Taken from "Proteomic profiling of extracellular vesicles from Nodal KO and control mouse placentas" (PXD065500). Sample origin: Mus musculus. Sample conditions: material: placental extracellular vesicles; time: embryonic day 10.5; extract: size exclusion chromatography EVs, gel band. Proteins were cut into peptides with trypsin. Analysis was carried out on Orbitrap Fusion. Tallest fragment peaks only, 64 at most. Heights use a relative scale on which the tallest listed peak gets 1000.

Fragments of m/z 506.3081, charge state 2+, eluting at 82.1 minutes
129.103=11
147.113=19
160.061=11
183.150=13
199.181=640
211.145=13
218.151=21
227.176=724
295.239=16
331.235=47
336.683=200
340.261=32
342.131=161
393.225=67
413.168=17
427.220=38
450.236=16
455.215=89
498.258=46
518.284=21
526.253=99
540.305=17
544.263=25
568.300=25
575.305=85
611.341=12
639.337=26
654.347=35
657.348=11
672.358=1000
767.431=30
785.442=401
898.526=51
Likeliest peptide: LLDELPIAK
Match probability: 99%
Modifications: none
Formula: C47H82N10O14
Precursor error: +0.4 ppm
Intensity explained: 53%
Bond coverage: 5 of 8
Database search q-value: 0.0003
Protein match: Ankyrin repeat and SOCS box protein 7 (Asb7, Q91ZU0)
Position in protein: 297-305
Observed mass: 1010.602 Da
Order taken from the database: D3-P6
Fragment assignments:
129.103=11 y1-H2O
147.113=19 y1
160.061=11 unknown
183.150=13 int. LP-CO
199.181=640 a2
211.145=13 int. LP
218.151=21 y2
227.176=724 b2
295.239=16 unknown
331.235=47 y3
336.683=200 unknown
340.261=32 unknown
342.131=161 unknown
393.225=67 y7 2+
413.168=17 unknown
427.220=38 unknown
450.236=16 unknown
455.215=89 int. DELP
498.258=46 unknown
518.284=21 unknown
526.253=99 unknown
540.305=17 unknown
544.263=25 unknown
568.300=25 unknown
575.305=85 unknown
611.341=12 unknown
639.337=26 unknown
654.347=35 unknown
657.348=11 unknown
672.358=1000 unknown
767.431=30 y7-H2O
785.442=401 y7
898.526=51 y8